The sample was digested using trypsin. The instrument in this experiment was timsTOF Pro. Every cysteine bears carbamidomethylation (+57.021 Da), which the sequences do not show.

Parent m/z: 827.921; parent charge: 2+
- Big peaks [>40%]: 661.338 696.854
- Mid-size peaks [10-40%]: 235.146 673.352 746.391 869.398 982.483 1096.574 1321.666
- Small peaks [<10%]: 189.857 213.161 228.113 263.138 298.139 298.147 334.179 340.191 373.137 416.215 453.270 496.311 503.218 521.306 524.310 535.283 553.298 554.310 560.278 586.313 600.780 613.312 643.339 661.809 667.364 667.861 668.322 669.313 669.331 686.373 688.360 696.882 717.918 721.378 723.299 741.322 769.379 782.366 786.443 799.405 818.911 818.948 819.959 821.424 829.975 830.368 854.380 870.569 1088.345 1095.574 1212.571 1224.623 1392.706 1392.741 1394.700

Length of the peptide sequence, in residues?
14 residues long.

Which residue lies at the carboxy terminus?
K (lysine).

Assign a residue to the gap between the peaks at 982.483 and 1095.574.
The gap amounts to 113.091; the matching residue is leucine or isoleucine (L/I) at residue mass 113.084.

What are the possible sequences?
1) YVAPEILSNDKYDK, very high

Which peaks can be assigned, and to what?
y4	553.298
y5	668.322
y6	782.366
y7	869.398
y8	982.483
y9	1095.574
y10	1224.623
y11	1321.666
y11++	661.338
y12	1392.706
y12++	696.854
y13++	746.391
b2	263.138
b3	334.179
b5	560.278
b6	673.352
b7	786.443
y4-H2O	535.283
b12-H2O++	688.360
a2	235.146
p-H2O++	818.911
internal APE	298.139
internal PEIL	453.270